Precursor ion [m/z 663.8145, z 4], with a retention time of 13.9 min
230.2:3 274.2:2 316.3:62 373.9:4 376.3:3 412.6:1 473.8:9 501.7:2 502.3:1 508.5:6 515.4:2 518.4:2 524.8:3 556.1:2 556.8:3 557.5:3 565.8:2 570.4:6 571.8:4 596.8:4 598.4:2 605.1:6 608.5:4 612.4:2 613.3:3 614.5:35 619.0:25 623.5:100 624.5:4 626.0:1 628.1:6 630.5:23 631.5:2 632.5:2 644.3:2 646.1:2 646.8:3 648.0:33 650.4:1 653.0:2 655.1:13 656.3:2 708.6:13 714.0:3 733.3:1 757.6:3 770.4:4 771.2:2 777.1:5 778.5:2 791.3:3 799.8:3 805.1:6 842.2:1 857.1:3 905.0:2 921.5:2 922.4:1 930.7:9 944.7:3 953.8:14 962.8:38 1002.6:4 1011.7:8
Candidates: {"[TMT6plex]-VM[Oxidation]HTQC[Carbamidomethyl]HSTPDS[Phospho]AEDVRK[TMT6plex]": "75%", "[TMT6plex]-VM[Oxidation]HTQC[Carbamidomethyl]HST[Phospho]PDSAEDVRK[TMT6plex]": "15%", "[TMT6plex]-VM[Oxidation]HTQC[Carbamidomethyl]HS[Phospho]TPDSAEDVRK[TMT6plex]": "5%"}
From protein: Alpha-2-HS-glycoprotein (Ahsg, P29699)
Location: 127-144
Species: Mus musculus
Ions assigned (best match): {"316.3": "y3(2+)", "376.3": "y1", "473.8": "y6(2+)", "565.8": "y8-H3PO4(2+)", "613.3": "b3", "630.5": "b14-H2O(3+)", "648.0": "y15-H3PO4(3+)", "655.1": "b9-H2O(2+) or y9-NH3(2+)", "708.6": "y11-H3PO4(2+)", "714.0": "y10(2+)", "757.6": "y11(2+)", "770.4": "b11(2+)", "777.1": "y12-H3PO4(2+)", "805.1": "b12-H3PO4(2+)", "857.1": "y13-H3PO4(2+)", "905.0": "b14-H3PO4(2+)", "953.8": "b14(2+)", "962.8": "b15-H3PO4(2+)", "1011.7": "b15(2+) or y15-H2O(2+)"}

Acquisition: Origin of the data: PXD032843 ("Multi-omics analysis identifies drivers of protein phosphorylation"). Sample source (organism): Mus musculus. Recorded for this sample: strain: Collaborative Cross strains (mixed in multiplex); material: liver; treatment: fasted 6 hours; extract: Fe-NTA phosphopeptide enrichment; multiplexed samples: male and female mice of 58 Collaborative Cross strains plus pooled reference. Digestion protease: trypsin. The data were collected using CID fragmentation. Fragment tolerance: 0.5 m/z.